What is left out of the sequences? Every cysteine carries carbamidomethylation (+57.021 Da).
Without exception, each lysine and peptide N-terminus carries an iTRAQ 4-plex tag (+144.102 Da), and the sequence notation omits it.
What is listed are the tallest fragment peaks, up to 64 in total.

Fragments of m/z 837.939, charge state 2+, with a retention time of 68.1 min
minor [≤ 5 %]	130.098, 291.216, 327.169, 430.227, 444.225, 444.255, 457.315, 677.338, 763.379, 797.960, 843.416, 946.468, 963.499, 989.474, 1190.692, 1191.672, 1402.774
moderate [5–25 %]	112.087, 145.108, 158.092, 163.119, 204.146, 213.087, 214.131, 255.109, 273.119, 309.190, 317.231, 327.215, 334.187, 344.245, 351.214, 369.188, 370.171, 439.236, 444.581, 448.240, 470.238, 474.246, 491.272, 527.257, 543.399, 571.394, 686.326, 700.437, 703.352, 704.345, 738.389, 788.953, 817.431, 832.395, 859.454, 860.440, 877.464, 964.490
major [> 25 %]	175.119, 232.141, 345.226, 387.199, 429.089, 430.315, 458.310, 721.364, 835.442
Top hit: SLLLEPPRGT(+79.97)PDR - confident
Modified residues: phosphorylation on T10
Molecular formula: C67[13C]3H120N20[15N]O24P
Monoisotopic mass: 1673.8624 Da
Source protein: Kelch-like protein 22 (KLHL22, Q53GT1)
Protein positions: 596-608
Neutral mass: 1673.863 Da
Residues whose order the peaks leave open: P6-T10, P11-D12
Peaks accounted for:
* 458.310 = b3
* 345.226 = b2
* 175.119 = y1
* 232.141 = b1
* 387.199 = y3
* 430.315 = a3
* 571.394 = b4
* 204.146 = a1
* 317.231 = a2
* 145.108 = tag ion
* 700.437 = b5
* 877.464 = y8-H3PO4
* 439.236 = y8-H3PO4^2+
* 327.215 = b2-H2O
* 788.953 = p-H3PO4^2+
* 112.087 = Imm-R-NH3
* 527.257 = y5-H3PO4
* 543.399 = a4
* 351.214 = int PPR
* 214.131 = int RG
* 158.092 = y1-NH3
* 370.171 = y3-NH3
* 273.119 = y2-NH3
* 213.087 = int PD
* 369.188 = y3-H2O
* 470.238 = y4-H3PO4
* 1190.692 = b10-H3PO4
* 1402.774 = b12-H3PO4

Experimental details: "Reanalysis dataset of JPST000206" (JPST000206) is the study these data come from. This sample is of Homo sapiens origin. The sample: strain: HCT116; material: cells; extract: IMAC phosphopeptide enrichment; itraq mix: metastatic clone (116, 117) and non-metastatic parent clone (114, 115). Proteolysis: trypsin. The measurements were made on LTQ Orbitrap Velos.